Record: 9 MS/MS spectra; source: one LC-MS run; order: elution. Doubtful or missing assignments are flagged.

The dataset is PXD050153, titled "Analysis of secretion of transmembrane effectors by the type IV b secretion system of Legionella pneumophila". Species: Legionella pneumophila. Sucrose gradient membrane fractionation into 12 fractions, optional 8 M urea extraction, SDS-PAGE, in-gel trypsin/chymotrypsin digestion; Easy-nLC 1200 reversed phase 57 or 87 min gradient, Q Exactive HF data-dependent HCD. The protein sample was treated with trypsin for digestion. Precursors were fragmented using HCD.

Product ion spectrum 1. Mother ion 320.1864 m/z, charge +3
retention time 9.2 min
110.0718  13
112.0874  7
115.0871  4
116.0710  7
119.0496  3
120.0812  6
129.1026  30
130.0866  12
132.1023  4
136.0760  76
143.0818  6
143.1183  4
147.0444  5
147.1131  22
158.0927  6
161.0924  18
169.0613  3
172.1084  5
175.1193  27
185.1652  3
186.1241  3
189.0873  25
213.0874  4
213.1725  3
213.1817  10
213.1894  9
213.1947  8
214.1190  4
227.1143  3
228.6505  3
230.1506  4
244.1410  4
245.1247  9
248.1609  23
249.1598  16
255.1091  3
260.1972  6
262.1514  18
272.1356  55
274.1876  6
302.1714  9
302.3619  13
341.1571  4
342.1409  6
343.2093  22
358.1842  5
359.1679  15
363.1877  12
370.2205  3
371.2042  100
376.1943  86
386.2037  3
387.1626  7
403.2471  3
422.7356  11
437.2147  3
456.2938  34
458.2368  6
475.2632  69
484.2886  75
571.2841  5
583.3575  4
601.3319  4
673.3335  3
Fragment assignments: {"y1 +R": 175.1193, "y2 +S": 262.1514, "y3 +N": 376.1943, "y4 +V": 475.2632, "b2 +RD": 272.1356, "b3 +V": 371.2042, "b4 +I": 484.2886, "b5 +V": 583.3575, "y1-NH3": 158.0927, "y2-NH3": 245.1247, "y3-H2O": 358.1842, "y3-NH3": 359.1679, "y4-NH3": 458.2368, "b2-NH3": 255.1091, "a2": 244.1410, "a3": 343.2093, "a4": 456.2938, "VN-CO internal": 186.1241, "VN internal": 214.1190, "R-NH3 immonium": 112.0874}
Rank 1: RDVIVNSR, high
PTMs: none
Calculated monoisotopic mass: 957.5356 Da
Bonds covered: 6 of 7

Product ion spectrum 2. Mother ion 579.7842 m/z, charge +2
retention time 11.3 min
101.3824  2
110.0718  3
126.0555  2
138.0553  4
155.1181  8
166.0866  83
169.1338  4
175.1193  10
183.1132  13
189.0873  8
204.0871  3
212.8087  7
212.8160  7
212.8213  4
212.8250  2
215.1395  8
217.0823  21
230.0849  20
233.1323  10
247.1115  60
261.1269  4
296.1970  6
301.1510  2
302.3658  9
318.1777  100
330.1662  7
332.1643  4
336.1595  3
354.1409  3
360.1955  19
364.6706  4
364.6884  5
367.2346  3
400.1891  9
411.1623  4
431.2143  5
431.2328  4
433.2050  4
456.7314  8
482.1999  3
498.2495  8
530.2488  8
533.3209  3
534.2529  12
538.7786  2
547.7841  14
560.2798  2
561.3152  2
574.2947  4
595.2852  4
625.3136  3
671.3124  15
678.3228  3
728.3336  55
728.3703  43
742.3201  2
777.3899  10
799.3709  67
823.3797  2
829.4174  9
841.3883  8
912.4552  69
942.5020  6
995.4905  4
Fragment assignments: {"y1 +R": 175.1193, "y2 +E(me)": 318.1777, "y3 +D": 433.2050, "y4 +T": 534.2529, "y5 +H": 671.3124, "y5^2+": 336.1595, "y6 +G": 728.3336, "y6^2+": 364.6706, "y7 +A": 799.3709, "y7^2+": 400.1891, "y8 +I": 912.4552, "y8^2+": 456.7314, "y9^2+ +M(ox)": 530.2488, "b2 +VM(ox)": 247.1115, "b3 +I": 360.1955, "b4 +A": 431.2328, "b6 +GH": 625.3136, "b8 +TD": 841.3883, "y2-NH3": 301.1510, "y9-CH4SO": 995.4905, "y9-CH4SO^2+": 498.2495, "b2-CH4SO": 183.1132, "b3-CH4SO": 296.1970, "b4-CH4SO": 367.2346, "b6-CH4SO": 561.3152, "b8-CH4SO": 777.3899, "b8-H2O": 823.3797, "precursor-CH4SO^2+": 547.7841, "TD-CO internal": 189.0873, "TD internal": 217.0823, "M(ox)I-CO internal": 233.1323, "M(ox)I internal": 261.1269, "M(ox)IA internal": 332.1643, "HTD internal": 354.1409, "GHTD internal": 411.1623, "H immonium": 110.0718}
Rank 1: VM(ox)IAGHTDE(me)R, fairly high
PTMs: oxidation on M2 and methylation on E9
Calculated monoisotopic mass: 1157.5499 Da
Bonds covered: 9 of 9

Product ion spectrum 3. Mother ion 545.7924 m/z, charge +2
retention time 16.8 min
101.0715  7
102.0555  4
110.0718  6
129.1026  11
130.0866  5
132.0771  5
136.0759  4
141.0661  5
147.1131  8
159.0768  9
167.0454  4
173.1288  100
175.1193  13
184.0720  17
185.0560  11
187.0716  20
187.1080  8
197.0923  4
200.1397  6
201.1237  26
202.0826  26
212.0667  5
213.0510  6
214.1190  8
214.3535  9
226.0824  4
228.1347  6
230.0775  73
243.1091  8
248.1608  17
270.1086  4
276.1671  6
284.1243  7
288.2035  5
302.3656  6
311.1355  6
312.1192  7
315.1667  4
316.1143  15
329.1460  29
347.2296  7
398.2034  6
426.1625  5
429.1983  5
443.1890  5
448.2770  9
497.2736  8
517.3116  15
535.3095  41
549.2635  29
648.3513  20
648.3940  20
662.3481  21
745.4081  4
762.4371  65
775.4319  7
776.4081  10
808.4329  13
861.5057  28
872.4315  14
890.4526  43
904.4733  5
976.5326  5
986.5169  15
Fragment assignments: {"y1 +K": 147.1131, "y2 +T": 248.1608, "y3 +V": 347.2296, "y4 +T": 448.2770, "y5 +S": 535.3095, "y6 +I": 648.3940, "y7 +N": 762.4371, "y8 +V": 861.5057, "y9 +D": 976.5326, "b2 +ND": 230.0775, "b3 +V": 329.1460, "b4 +N": 443.1890, "y1-H2O": 129.1026, "y1-NH3": 130.0866, "y7-NH3": 745.4081, "b2-H2O": 212.0667, "b2-NH3": 213.0510, "b3-H2O": 311.1355, "b3-NH3": 312.1192, "b4-NH3": 426.1625, "a2": 202.0826, "IS-CO internal": 173.1288, "NI-CO internal": 200.1397, "IS internal": 201.1237, "VN internal": 214.1190, "NI internal": 228.1347, "NIS internal": 315.1667}
Rank 1: NDVNISTVTK, high
PTMs: none
Calculated monoisotopic mass: 1089.5666 Da
Bonds covered: 9 of 9

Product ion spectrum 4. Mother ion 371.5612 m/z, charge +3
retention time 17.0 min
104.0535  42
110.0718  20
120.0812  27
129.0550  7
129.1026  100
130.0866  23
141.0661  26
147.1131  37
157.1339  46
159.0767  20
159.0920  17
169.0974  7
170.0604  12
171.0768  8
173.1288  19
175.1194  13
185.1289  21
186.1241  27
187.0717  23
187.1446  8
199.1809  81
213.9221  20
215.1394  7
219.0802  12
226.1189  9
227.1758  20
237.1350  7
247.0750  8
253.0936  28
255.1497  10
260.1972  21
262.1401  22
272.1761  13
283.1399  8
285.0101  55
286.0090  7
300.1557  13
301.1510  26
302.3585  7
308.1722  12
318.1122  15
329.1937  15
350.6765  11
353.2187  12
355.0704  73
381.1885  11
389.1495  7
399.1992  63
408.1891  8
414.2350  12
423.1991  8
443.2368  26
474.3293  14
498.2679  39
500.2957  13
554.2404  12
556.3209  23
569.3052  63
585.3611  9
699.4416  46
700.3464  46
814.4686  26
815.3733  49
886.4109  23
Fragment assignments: {"y1 +K": 147.1131, "y2 +L": 260.1972, "y3^2+ +I": 187.1446, "y4 +T": 474.3293, "y6 +PQ": 699.4416, "y7 +D": 814.4686, "y9^2+ +GK": 500.2957, "b4": 414.2350, "y1-H2O": 129.1026, "y1-NH3": 130.0866, "y5-NH3": 585.3611}
Rank 1: LGKDPQTILK, fairly high
PTMs: none
Calculated monoisotopic mass: 1111.6601 Da
Bonds covered: 7 of 9

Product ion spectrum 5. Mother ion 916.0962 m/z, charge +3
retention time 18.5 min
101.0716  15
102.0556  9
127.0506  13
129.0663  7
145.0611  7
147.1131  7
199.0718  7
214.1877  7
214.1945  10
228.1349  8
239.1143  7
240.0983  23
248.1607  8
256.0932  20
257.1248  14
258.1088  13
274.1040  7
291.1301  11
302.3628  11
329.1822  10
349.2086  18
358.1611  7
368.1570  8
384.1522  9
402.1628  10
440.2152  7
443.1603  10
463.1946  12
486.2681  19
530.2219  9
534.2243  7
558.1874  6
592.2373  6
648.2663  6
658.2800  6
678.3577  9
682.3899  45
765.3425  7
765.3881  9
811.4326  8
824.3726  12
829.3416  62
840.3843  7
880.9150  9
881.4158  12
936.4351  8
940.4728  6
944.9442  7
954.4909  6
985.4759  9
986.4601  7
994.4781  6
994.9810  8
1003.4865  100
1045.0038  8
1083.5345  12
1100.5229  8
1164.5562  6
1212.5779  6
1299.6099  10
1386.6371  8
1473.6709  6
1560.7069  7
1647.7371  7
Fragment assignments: {"y1 +K": 147.1131, "y2 +T": 248.1607, "y3 +T": 349.2086, "y4 +H": 486.2681, "y6 +PV": 682.3899, "y7 +E": 811.4326, "y8 +E(me)": 954.4909, "y9 +E": 1083.5345, "y10 +E": 1212.5779, "y11 +S": 1299.6099, "y12 +S": 1386.6371, "y13 +S": 1473.6709, "y14 +S": 1560.7069, "y15 +S": 1647.7371, "y15^2+": 824.3726, "y16^2+ +L": 880.9150, "y17^2+ +Q": 944.9442, "y18^2+ +V": 994.4781, "y19^2+ +T": 1045.0038, "b2 +GS": 145.0611, "b3 +E": 274.1040, "b4 +Q": 402.1628, "b5 +Q": 530.2219, "b6 +Q": 658.2800, "b9 +TVQ": 986.4601, "y17-NH3^2+": 936.4351, "y18-H2O^2+": 985.4759, "y20-NH3^2+": 1100.5229, "y21-NH3^2+": 1164.5562, "b2-H2O": 127.0506, "b3-H2O": 256.0932, "b4-H2O": 384.1522, "b8-H2O": 840.3843, "VQ internal": 228.1349, "HT internal": 239.1143, "EQ-H2O internal": 240.0983, "QQ internal": 257.1248, "EQ internal": 258.1088, "QTV internal": 329.1822, "Q immonium": 101.0716, "E immonium": 102.0556, "y16^2+ isotope": 881.4158, "y18^2+ isotope": 994.9810}
Rank 1: GSEQQQTVQLSSSSSEEE(me)EPVHTTK, low or GSEQQQTVQLSSSSSEE(me)EEPVHTTK, low

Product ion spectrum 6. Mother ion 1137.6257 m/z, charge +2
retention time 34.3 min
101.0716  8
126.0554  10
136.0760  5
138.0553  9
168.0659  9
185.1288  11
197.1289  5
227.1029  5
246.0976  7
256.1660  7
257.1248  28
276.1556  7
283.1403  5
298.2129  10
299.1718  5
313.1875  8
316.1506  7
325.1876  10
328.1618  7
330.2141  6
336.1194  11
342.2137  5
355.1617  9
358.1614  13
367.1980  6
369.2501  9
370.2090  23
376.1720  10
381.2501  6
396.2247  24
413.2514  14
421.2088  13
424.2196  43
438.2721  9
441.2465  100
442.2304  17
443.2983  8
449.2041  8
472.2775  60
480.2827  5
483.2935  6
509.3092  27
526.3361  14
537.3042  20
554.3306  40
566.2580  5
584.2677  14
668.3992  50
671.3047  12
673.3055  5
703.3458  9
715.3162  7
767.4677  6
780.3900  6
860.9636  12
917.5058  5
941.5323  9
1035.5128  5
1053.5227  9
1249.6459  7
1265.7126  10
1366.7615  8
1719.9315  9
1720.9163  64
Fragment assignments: {"y2 +EK": 276.1556, "y4 +PV": 472.2775, "y6 +PV": 668.3992, "y7 +V": 767.4677, "y9 +SS": 941.5323, "y13": 1265.7126, "y14 +T": 1366.7615, "y17 +PQQ(deam)": 1720.9163, "y17^2+": 860.9636, "y18^2+ +I": 917.5058, "b3 +AGQ": 257.1248, "b4 +L": 370.2090, "b5 +A": 441.2465, "b6 +I": 554.3306, "b5-NH3": 424.2196, "b6-NH3": 537.3042, "a2": 101.0716, "a4": 342.2137, "a5": 413.2514, "a6": 526.3361, "LA internal": 185.1288, "PV internal": 197.1289, "LAI internal": 298.2129, "GQL internal": 299.1718, "QLA internal": 313.1875, "GAPV internal": 325.1876, "PQQ(deam) internal": 355.1617, "PQQ(deam)TGA internal": 584.2677}
Rank 1: AGQLAIPQQ(deam)TGAPVSSVPVPVEK, low or AGQLAIPQ(deam)QTGAPVSSVPVPVEK, low

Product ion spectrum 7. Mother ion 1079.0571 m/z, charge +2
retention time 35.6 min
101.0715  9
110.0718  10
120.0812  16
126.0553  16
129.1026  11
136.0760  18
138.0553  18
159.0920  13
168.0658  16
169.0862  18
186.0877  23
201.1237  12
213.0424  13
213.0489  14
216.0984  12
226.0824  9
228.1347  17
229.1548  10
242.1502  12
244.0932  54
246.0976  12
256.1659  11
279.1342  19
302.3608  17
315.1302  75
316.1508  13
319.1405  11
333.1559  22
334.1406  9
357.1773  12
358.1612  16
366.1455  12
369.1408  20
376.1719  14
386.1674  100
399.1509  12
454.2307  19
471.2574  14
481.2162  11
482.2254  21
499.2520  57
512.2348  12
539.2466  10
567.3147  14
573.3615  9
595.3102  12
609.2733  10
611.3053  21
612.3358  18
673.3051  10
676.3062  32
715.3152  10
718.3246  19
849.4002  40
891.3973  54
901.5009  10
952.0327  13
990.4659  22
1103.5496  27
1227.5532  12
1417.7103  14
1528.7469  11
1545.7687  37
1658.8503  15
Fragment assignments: {"y4": 539.2466, "y5 +H": 676.3062, "y7 +SQ": 891.3973, "y8 +V": 990.4659, "y9 +L": 1103.5496, "y12 +NTV": 1417.7103, "y14 +GA": 1545.7687, "y15 +L": 1658.8503, "b2 +NE": 244.0932, "b3 +A": 315.1302, "b4 +A": 386.1674, "b5 +L": 499.2520, "b6 +L": 612.3358, "y14-NH3": 1528.7469, "b2-H2O": 226.0824, "b4-NH3": 369.1408, "b5-NH3": 482.2254, "b6-NH3": 595.3102, "a2": 216.0984, "a5": 471.2574, "AN internal": 186.0877, "TV internal": 201.1237, "LGA internal": 242.1502, "AAL internal": 256.1659, "SQHQ internal": 481.2162, "Q immonium": 101.0715, "H immonium": 110.0718, "Y immonium": 136.0760}
Rank 1: NEAALLGANTVLVSQHQQTY, high
PTMs: none
Calculated monoisotopic mass: 2156.0862 Da
Bonds covered: 11 of 19

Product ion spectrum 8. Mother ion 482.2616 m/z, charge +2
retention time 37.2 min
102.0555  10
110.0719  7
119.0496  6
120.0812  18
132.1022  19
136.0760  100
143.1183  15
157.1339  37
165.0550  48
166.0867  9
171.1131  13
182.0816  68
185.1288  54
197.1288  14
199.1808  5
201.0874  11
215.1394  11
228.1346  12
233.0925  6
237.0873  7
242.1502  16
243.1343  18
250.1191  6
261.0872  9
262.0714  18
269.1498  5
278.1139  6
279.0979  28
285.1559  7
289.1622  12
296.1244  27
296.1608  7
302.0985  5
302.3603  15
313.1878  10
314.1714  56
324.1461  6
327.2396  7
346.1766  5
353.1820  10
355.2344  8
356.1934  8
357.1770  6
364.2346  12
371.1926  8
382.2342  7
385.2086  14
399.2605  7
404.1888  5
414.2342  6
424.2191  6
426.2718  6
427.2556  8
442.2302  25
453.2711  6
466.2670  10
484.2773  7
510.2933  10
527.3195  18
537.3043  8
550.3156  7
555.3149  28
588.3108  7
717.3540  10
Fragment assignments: {"y1 +Y": 182.0816, "y2 +N": 296.1244, "b2 +LA": 185.1288, "b3 +E": 314.1714, "b4 +I": 427.2556, "b6 +AG": 555.3149, "y2-H2O": 278.1139, "y2-NH3": 279.0979, "b3-H2O": 296.1608, "b6-H2O": 537.3043, "a2": 157.1339, "a4": 399.2605, "a6": 527.3195, "GL-CO internal": 143.1183, "GL internal": 171.1131, "AE internal": 201.0874, "EI-CO internal": 215.1394, "LN internal": 228.1346, "IAG internal": 242.1502, "EI internal": 243.1343, "GLN internal": 285.1559, "IAGL internal": 355.2344, "AGLN internal": 356.1934, "EIAG internal": 371.1926, "AEIA internal": 385.2086, "E immonium": 102.0555, "Y immonium": 136.0760}
Rank 1: LAEIAGLNY, high
PTMs: none
Calculated monoisotopic mass: 962.5073 Da
Bonds covered: 6 of 8

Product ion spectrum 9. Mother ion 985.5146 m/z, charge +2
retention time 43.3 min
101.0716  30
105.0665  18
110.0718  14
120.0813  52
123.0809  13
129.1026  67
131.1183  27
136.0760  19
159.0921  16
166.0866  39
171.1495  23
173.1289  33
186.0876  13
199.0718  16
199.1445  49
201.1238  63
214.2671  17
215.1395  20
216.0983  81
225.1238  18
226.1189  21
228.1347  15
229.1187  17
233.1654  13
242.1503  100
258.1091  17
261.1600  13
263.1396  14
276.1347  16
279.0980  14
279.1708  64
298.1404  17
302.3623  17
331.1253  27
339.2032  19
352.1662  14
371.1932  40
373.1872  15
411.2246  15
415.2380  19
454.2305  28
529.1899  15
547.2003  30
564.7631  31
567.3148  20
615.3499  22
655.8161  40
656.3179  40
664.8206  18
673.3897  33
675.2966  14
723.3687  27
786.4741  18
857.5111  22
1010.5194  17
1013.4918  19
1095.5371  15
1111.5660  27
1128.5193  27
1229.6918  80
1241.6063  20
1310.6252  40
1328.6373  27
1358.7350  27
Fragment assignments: {"y1 +F": 166.0866, "y7": 723.3687, "y10 +SSI": 1010.5194, "y11 +T": 1111.5660, "b2 +VV": 199.1445, "a2": 171.1495, "F immonium": 120.0813}
Rank 1: VVITGM(ox)EITSSIGSGIDKF, medium